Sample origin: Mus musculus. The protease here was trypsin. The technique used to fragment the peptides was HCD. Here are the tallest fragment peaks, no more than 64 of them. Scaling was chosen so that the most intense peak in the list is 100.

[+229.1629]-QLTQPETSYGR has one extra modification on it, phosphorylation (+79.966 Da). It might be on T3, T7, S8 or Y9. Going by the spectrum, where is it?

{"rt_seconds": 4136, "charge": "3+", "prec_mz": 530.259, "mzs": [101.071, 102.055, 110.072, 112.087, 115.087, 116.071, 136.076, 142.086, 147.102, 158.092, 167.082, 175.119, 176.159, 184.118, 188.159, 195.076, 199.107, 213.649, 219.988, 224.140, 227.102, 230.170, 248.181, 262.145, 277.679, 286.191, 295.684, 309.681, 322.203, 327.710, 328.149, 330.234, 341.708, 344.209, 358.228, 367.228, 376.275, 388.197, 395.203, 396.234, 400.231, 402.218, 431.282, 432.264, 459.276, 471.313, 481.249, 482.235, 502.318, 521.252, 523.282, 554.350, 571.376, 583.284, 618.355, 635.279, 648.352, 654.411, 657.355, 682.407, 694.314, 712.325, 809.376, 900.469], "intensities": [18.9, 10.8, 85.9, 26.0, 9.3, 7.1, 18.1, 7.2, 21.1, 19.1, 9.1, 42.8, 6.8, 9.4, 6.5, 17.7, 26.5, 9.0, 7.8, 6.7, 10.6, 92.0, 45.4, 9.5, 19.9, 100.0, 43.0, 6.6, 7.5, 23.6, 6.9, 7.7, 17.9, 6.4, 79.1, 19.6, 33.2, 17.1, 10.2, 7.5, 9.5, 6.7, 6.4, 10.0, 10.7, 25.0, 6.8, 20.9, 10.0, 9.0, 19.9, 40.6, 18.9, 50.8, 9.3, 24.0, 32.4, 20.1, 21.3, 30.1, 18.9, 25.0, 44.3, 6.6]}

T3 is the modified position, so the peptide reads [+229.1629]-QLT[+79.9663]QPETSYGR. The assignment to T3 agrees with y5 at 583.284, y6 at 712.325 and y7 at 809.376, while the assignment to T7 does not. y5 at 583.284, y6 at 712.325 and y7 at 809.376 will fit T3 but will not fit S8. Putting the modification on T3 matches y5 at 583.284, y6 at 712.325 and y7 at 809.376; putting it on Y9 does not.

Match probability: 0.99
Fragment annotation: {"230.170": "tag ion", "358.228": "b1", "583.284": "y5", "809.376": "y7", "175.119": "y1", "554.350": "b3-H3PO4", "682.407": "b4-H3PO4", "112.087": "R-NH3 immonium", "471.313": "b2", "712.325": "y6", "482.235": "y4", "158.092": "y1-NH3", "101.071": "Q immonium", "694.314": "y6-H2O", "136.076": "Y immonium", "102.055": "E immonium", "395.203": "y3", "330.234": "a1", "328.149": "int(PET)"}